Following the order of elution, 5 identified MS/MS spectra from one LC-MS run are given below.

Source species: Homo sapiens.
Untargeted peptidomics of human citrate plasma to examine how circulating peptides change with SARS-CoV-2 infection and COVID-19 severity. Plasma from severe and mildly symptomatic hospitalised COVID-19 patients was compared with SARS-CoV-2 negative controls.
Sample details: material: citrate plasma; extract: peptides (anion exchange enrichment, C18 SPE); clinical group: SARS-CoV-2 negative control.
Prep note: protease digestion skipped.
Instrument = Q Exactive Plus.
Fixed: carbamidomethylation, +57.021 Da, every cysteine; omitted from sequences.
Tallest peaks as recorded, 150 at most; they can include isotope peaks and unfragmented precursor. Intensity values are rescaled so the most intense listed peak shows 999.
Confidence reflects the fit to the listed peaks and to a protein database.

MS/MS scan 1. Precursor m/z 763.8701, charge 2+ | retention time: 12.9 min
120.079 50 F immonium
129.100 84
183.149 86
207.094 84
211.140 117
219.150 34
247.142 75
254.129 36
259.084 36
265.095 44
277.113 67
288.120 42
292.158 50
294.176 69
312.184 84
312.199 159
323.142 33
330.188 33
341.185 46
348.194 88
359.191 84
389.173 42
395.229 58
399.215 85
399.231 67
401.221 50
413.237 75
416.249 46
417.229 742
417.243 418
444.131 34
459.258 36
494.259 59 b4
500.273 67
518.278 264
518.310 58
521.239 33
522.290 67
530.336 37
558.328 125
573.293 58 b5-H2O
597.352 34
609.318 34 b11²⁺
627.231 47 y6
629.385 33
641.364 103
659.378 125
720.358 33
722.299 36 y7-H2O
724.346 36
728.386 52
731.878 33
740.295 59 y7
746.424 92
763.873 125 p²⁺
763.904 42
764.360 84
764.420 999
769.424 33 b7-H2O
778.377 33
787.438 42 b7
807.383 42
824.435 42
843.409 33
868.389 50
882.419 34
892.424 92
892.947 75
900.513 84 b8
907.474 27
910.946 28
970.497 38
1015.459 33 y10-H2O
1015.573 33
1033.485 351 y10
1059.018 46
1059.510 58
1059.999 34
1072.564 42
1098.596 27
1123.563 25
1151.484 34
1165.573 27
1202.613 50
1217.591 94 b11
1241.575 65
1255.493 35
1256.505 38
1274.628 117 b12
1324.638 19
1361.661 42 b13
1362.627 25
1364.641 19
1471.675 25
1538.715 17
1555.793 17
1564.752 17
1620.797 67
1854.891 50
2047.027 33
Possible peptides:
- YKTTPPVLDSDGSF | 0.85
- other | 0.15
Formula: C69H103N15O24
Bonds covered: 6 of 13
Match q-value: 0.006
Neutral mass: 1525.726 Da

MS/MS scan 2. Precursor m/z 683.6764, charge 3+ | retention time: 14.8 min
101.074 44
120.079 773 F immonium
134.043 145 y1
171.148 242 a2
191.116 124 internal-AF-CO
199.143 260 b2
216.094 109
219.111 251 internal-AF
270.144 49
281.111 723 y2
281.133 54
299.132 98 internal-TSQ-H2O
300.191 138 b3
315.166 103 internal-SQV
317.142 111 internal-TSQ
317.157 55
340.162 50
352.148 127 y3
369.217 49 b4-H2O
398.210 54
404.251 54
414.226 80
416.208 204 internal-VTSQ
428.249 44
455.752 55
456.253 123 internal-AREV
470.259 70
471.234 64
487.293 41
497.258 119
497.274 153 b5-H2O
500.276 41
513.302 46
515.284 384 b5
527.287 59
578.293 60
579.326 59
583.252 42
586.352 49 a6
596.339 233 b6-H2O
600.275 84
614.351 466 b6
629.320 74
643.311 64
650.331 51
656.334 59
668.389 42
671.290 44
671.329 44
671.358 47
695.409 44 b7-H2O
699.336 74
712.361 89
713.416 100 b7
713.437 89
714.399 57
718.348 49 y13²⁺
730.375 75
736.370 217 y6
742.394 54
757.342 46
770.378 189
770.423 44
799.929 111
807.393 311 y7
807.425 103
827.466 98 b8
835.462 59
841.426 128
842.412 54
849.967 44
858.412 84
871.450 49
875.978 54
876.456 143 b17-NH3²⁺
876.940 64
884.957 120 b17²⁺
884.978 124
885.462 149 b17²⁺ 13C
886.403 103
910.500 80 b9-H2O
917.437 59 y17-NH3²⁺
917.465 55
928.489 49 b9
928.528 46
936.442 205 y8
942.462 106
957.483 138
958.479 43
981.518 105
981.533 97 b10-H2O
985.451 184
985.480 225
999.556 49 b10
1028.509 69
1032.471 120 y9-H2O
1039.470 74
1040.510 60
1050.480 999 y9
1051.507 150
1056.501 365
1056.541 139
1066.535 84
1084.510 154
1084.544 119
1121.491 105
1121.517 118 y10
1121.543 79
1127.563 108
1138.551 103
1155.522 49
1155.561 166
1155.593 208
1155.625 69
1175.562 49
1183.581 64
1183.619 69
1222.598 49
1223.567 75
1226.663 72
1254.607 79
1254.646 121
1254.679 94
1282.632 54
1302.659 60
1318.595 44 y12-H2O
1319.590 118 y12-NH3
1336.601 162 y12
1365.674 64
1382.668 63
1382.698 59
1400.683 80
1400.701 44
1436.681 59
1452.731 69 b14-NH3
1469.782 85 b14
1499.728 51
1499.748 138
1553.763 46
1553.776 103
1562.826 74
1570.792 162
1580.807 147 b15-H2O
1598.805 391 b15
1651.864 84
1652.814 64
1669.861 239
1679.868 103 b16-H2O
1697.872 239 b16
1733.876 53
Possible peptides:
- VVTSQVVNTANEAREVAFD | 0.99
Formula: C87H141N25O32
Bonds covered: 16 of 18
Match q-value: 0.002
Neutral mass: 2048.007 Da

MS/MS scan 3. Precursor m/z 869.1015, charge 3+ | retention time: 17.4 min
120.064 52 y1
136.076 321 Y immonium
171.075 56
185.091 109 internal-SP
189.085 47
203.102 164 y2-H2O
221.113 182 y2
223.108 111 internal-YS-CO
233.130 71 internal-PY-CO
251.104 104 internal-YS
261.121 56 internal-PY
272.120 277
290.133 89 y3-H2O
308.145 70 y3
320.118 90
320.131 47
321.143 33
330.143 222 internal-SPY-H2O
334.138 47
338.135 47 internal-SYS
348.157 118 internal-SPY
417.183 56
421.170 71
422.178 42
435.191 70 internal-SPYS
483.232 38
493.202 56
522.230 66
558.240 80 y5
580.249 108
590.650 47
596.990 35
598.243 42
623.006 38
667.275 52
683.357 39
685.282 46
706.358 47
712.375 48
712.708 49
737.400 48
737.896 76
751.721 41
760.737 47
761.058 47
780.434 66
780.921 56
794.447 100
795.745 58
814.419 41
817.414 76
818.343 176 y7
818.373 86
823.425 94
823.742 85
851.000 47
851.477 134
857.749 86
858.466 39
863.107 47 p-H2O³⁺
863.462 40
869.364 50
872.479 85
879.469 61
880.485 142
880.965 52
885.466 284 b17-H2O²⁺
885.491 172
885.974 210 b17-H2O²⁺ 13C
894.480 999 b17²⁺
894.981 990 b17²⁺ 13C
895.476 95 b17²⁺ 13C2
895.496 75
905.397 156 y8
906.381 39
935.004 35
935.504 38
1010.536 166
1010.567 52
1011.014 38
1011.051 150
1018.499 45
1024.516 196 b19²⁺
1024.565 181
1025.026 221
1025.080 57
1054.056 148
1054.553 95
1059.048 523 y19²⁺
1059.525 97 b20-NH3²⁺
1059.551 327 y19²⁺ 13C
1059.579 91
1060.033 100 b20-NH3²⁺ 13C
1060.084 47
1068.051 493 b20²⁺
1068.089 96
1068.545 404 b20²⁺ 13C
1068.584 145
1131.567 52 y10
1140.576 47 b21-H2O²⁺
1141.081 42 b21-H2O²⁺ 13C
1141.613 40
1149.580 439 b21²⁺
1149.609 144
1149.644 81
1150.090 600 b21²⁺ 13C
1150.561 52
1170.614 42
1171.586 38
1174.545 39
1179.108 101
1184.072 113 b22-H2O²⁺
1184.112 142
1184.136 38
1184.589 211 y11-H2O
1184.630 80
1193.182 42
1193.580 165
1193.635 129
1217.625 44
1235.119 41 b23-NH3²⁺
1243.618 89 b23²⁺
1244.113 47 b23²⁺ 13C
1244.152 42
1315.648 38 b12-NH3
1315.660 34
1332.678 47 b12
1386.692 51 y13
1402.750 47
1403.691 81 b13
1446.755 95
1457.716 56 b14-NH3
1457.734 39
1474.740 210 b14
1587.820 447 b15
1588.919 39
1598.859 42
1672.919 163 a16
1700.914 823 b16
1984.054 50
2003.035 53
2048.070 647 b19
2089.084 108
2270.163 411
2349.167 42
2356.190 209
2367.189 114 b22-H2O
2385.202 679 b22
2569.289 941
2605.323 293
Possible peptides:
- TANDSGPRRYTIAALLSPYSYSTT | 0.99
Formula: C114H177N31O39
Bonds covered: 13 of 23
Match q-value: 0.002
Neutral mass: 2604.283 Da

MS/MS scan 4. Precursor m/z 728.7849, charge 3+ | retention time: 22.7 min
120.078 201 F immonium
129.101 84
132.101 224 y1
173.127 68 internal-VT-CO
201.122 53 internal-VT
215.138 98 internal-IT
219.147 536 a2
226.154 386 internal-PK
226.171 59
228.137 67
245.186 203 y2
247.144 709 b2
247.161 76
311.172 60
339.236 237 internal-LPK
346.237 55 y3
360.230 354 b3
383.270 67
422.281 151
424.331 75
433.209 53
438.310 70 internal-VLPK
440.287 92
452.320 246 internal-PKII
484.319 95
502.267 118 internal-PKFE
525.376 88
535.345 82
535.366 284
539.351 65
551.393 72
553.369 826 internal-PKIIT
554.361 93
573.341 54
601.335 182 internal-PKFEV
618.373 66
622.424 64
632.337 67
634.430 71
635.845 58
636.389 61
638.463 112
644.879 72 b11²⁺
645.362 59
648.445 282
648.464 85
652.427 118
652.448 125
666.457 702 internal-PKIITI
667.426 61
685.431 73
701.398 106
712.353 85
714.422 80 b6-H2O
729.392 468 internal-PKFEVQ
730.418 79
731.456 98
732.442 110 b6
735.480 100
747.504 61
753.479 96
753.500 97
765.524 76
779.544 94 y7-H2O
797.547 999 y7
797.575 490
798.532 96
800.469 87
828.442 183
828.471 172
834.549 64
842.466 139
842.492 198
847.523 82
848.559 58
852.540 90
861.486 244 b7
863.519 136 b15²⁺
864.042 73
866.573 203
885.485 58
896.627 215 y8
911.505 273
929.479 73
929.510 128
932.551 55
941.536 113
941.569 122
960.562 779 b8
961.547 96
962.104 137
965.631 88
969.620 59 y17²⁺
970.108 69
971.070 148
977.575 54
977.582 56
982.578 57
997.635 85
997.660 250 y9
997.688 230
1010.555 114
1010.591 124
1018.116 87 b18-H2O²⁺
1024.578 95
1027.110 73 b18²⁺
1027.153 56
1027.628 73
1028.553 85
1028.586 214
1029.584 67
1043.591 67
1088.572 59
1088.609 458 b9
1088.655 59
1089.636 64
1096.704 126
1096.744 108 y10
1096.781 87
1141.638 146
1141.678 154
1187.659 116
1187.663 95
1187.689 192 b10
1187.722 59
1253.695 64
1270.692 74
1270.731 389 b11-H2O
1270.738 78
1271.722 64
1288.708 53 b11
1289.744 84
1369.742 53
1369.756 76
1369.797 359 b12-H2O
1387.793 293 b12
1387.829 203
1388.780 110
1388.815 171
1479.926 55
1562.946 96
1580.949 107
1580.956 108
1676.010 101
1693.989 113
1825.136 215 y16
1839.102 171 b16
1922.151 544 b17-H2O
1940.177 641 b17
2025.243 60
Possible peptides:
- FVLPKFEVQVTVPKIITIL | 0.99
Formula: C108H178N22O25
Bonds covered: 13 of 18
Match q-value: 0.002
Neutral mass: 2183.333 Da

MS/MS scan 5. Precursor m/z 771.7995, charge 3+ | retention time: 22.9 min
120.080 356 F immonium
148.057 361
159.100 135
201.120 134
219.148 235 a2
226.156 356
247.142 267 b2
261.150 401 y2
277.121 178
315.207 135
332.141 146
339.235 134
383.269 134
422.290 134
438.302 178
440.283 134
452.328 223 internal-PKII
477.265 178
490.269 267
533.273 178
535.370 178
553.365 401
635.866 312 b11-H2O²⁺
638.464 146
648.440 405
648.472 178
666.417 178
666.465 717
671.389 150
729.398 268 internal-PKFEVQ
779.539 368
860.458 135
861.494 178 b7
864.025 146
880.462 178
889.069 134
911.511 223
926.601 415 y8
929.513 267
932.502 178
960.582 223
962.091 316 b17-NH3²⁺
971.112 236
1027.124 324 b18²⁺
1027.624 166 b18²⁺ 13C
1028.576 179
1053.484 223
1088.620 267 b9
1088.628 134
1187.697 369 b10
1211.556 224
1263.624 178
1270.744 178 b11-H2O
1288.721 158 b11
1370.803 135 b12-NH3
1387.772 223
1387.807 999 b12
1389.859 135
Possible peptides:
- FVLPKFEVQVTVPKIITILE | 0.90
Formula: C113H185N23O28
Bonds covered: 7 of 19
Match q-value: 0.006
Neutral mass: 2312.377 Da